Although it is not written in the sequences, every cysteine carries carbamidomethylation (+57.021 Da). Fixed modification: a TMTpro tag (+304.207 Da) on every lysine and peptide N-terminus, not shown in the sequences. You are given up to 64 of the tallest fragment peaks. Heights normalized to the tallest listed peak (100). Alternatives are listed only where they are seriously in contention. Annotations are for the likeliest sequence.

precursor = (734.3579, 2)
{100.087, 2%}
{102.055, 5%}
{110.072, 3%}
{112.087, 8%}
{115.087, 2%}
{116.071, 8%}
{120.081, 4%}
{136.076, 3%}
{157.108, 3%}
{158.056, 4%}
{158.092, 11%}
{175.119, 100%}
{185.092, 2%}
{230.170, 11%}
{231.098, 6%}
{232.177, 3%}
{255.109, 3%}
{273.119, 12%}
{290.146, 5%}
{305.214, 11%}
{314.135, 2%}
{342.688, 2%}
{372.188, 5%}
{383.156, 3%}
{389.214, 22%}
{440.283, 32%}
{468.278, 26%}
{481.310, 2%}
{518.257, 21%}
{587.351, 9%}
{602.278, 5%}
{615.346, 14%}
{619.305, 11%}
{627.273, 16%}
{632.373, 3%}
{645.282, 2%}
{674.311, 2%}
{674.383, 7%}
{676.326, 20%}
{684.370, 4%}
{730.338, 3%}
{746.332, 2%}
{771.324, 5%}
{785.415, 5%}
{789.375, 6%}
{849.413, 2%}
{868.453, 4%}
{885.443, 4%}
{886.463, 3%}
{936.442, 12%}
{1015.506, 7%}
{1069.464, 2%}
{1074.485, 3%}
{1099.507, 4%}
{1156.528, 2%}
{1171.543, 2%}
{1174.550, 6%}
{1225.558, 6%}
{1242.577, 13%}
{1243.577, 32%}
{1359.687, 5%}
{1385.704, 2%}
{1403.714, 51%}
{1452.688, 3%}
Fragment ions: 175.119 y1; 290.146 y2; 389.214 y3; 518.257 y4; 619.305 y5; 468.278 b1; 615.346 b2; 849.413 b4; 157.108 y1-H2O; 158.092 y1-NH3; 273.119 y2-NH3; 372.188 y3-NH3; 602.278 y5-NH3; 789.375 y7-CH4SO; 936.442 y8-CH4SO; 684.370 b3-H2O; 785.415 b4-CH4SO; 886.463 b5-CH4SO; 1015.506 b6-CH4SO; 440.283 a1; 587.351 a2; 674.383 a3; 231.098 internal TE; 102.055 immonium E; 112.087 immonium R-NH3; 120.081 immonium F; 136.076 immonium Y; 305.214 whole tag
Sequence: YFSM[+15.9949]TEVDR (prob. 99%)
Modified residues: oxidation on M4
Molecular formula: C58[13C]7H99N13[15N]2O21S
Intensity explained: 60%
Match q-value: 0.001
From protein: Arginase-1 (ARG1, P05089)
Species: Homo sapiens
Stretches of unproven order: S3-M4

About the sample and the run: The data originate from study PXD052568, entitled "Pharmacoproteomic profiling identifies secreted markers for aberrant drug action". The sample analysed here came from Homo sapiens. The enzyme used for digestion was trypsin.